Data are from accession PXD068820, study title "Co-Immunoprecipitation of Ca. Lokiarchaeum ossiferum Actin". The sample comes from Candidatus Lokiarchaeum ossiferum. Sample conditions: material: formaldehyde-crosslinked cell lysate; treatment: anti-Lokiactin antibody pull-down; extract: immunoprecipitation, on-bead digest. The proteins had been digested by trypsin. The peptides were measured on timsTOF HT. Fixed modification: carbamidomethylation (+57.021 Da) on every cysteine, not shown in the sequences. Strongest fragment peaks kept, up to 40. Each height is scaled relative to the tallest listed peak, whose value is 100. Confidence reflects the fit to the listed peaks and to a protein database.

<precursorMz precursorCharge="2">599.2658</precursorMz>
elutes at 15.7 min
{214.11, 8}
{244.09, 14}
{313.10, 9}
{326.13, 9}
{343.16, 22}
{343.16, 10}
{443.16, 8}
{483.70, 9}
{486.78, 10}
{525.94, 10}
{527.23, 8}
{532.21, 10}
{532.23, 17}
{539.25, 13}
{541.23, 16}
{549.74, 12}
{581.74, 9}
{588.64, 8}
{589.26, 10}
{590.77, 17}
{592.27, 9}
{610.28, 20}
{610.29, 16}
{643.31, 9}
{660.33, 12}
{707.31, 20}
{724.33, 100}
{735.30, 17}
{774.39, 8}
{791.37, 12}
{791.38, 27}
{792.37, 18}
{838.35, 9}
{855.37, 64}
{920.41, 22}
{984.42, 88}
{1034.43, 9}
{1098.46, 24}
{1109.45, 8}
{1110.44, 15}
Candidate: VNEMNATM(ox)GSK (0.99)
PTMs: oxidation on M8
Mass error: +0.4 ppm
Intensity explained: 56%
Bond coverage: 6 of 10
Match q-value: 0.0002
Protein match: Chromosome partition protein Smc (NEF87_004941, A0ABY6HYP9)
Residues whose order the peaks leave open: T7-K11
Fragment ions:
- y7, 724.33
- y9, 984.42
- y8, 855.37
- y10, 1098.46
- y7-NH3, 707.31
- y6, 610.28
- y10-NH3++, 541.23
- y5, 539.25
- y7-CH4SO, 660.33
- y10++, 549.74
- b3, 343.16
- y9-H2O++, 483.70
- b3-NH3, 326.13
- y6-H2O, 592.27
- y8-NH3, 838.35